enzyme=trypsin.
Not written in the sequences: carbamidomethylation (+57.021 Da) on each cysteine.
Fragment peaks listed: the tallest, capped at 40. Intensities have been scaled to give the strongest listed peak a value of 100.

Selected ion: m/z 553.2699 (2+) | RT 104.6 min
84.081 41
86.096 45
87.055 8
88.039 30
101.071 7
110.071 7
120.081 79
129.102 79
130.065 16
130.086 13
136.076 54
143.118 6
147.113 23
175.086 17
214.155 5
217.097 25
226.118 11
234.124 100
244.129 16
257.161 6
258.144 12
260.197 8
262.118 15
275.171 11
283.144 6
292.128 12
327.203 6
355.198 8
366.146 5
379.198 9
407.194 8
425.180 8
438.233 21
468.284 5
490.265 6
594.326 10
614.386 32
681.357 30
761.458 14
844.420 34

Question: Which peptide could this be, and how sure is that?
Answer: NFYSGVYQK
Assignment confidence: firm, 99%

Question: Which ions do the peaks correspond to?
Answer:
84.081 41 K-17 immonium
86.096 45 ?
87.055 8 a1
88.039 30 ?
101.071 7 Q immonium
110.071 7 ?
120.081 79 F immonium
129.102 79 y1-18
130.065 16 ?
130.086 13 y1-17
136.076 54 Y immonium
143.118 6 ?
147.113 23 y1
175.086 17 ?
214.155 5 ?
217.097 25 ?
226.118 11 SGV-18 internal
234.124 100 a2
244.129 16 SGV internal
257.161 6 y2-18
258.144 12 y2-17
260.197 8 ?
262.118 15 b2
275.171 11 y2
283.144 6 ?
292.128 12 YQ internal
327.203 6 ?
355.198 8 ?
366.146 5 ?
379.198 9 ?
407.194 8 YSGV internal
425.180 8 b3
438.233 21 y3
468.284 5 ?
490.265 6 ?
594.326 10 y5
614.386 32 ?
681.357 30 y6
761.458 14 ?
844.420 34 y7

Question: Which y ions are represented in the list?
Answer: y1, y2, y3, y5, y6 and y7.